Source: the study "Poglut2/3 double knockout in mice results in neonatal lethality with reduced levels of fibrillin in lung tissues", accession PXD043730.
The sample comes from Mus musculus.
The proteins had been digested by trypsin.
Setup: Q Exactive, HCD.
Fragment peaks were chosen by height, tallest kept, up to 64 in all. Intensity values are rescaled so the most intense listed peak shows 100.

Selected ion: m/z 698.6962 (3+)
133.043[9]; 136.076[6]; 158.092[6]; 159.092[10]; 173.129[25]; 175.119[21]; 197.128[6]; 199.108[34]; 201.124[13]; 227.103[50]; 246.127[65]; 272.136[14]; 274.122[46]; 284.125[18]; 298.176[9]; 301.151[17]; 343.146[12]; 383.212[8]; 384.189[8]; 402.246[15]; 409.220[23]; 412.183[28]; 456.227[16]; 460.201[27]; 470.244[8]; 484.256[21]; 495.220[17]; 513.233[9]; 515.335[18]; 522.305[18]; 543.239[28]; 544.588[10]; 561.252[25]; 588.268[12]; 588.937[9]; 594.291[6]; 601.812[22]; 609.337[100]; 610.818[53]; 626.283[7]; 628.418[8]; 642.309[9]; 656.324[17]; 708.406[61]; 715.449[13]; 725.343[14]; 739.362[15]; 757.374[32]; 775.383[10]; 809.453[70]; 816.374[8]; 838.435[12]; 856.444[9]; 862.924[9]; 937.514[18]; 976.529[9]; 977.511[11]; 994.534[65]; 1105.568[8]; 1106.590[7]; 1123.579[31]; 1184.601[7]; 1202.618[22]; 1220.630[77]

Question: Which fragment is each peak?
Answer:
175.119 → y1 +R
409.220 → y3 +SF
522.305 → y4 +L
609.337 → y5 +S
708.406 → y6 +V
809.453 → y7 +T
937.514 → y8 +Q
994.534 → y9 +G
1123.579 → y10 +E
1220.630 → y11 +P
610.818 → y11^2
274.122 → b2 +C(+57.02)I
460.201 → b3 +W
561.252 → b4 +T
775.383 → b6 +IT
158.092 → y1-17
976.529 → y9-18
977.511 → y9-17
1105.568 → y10-18
1202.618 → y11-18
601.812 → y11-18^2
543.239 → b4-18
656.324 → b5-18
757.374 → b6-18
856.444 → b7-18
133.043 → a1
246.127 → a2
173.129 → internal TV-28
197.128 → internal VP
199.108 → internal PE-28
201.124 → internal TV
227.103 → internal PE
284.125 → internal PEG
298.176 → internal TVP
412.183 → internal PEGQ
513.233 → internal PEGQT
159.092 → imm. W

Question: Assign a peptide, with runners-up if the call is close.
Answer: C(+57.02)IWTITVPEGQTVSLSFR
Confidence: 99%